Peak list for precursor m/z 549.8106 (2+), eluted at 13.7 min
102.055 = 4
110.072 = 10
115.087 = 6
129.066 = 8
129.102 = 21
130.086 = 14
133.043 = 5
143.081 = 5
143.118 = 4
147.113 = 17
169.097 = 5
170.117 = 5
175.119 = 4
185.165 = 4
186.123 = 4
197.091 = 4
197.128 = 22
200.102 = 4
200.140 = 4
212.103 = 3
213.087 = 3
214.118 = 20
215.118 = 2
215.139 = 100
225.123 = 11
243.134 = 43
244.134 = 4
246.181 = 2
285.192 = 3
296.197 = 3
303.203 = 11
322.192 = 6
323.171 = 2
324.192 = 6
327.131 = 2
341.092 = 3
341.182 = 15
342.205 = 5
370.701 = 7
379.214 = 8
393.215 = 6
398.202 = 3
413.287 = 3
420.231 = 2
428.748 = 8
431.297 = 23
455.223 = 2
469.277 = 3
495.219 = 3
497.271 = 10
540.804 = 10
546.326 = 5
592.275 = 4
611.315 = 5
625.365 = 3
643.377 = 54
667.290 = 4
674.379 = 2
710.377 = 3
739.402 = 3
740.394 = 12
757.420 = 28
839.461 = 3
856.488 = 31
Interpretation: EIVNPDKGVK - 0.99
Chemical formula: C48H83N13O16
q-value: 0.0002
Precursor neutral mass: 1097.607 Da
Peak labels:
102.055 = 4 a1+
110.072 = 10 unassigned
115.087 = 6 unassigned
129.066 = 8 unassigned
129.102 = 21 y1-H2O+
130.086 = 14 y1-NH3+
133.043 = 5 unassigned
143.081 = 5 unassigned
143.118 = 4 unassigned
147.113 = 17 y1+
169.097 = 5 unassigned
170.117 = 5 unassigned
175.119 = 4 unassigned
185.165 = 4 unassigned
186.123 = 4 KG internal
197.091 = 4 unassigned
197.128 = 22 unassigned
200.102 = 4 unassigned
200.140 = 4 unassigned
212.103 = 3 NP internal
213.087 = 3 PD internal
214.118 = 20 VN internal
215.118 = 2 unassigned
215.139 = 100 a2+
225.123 = 11 b2-H2O+
243.134 = 43 b2+
244.134 = 4 unassigned
246.181 = 2 y2+
285.192 = 3 y3-H2O+
296.197 = 3 unassigned
303.203 = 11 y3+
322.192 = 6 y6++
323.171 = 2 unassigned
324.192 = 6 b3-H2O+
327.131 = 2 NPD internal
341.092 = 3 unassigned
341.182 = 15 PDK internal
342.205 = 5 b3+
370.701 = 7 y7-NH3++
379.214 = 8 y7++
393.215 = 6 unassigned
398.202 = 3 PDKG internal
413.287 = 3 y4-H2O+
420.231 = 2 y8-NH3++
428.748 = 8 y8++
431.297 = 23 y4+
455.223 = 2 NPDK internal
469.277 = 3 unassigned
495.219 = 3 unassigned
497.271 = 10 PDKGV internal
540.804 = 10 precursor-H2O++
546.326 = 5 y5+
592.275 = 4 unassigned
611.315 = 5 unassigned
625.365 = 3 y6-H2O+
643.377 = 54 y6+
667.290 = 4 unassigned
674.379 = 2 unassigned
710.377 = 3 unassigned
739.402 = 3 y7-H2O+
740.394 = 12 y7-NH3+
757.420 = 28 y7+
839.461 = 3 y8-NH3+
856.488 = 31 y8+

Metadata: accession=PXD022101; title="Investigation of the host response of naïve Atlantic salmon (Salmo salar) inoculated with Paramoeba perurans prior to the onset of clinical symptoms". Species sampled: Salmo salar. The sample: material: blood serum. Protein digestion was performed with trypsin. These are HCD spectra acquired on Q Exactive.